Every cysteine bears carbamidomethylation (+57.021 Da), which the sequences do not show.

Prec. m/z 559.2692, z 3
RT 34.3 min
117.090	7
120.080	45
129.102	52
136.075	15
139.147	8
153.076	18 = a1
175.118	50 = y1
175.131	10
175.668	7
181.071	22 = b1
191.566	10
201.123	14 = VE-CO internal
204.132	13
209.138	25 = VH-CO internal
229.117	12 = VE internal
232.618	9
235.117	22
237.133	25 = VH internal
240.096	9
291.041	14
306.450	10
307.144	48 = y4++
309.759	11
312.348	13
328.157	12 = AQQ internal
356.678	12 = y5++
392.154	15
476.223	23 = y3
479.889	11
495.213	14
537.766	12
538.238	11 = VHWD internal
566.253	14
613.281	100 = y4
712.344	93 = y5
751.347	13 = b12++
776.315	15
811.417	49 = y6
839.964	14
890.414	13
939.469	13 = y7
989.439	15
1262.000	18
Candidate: (+43.01)-HVEEAQQVVHWDR
Confidence: 99%
PTMs: carbamylation on the N-terminus
Monoisotopic mass: 1674.7863 Da
Mass error: -0.3 ppm
Explained intensity: 58%
Precursor neutral mass: 1674.786 Da
Order taken from the database: V2-Q6, W11-D12

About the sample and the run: Organism(s): Homo sapiens. Sample conditions: material: urine; method: MStern blot, Q Exactive, 75 min gradient, DDA. The digestion used trypsin. Peptide fragmentation: HCD.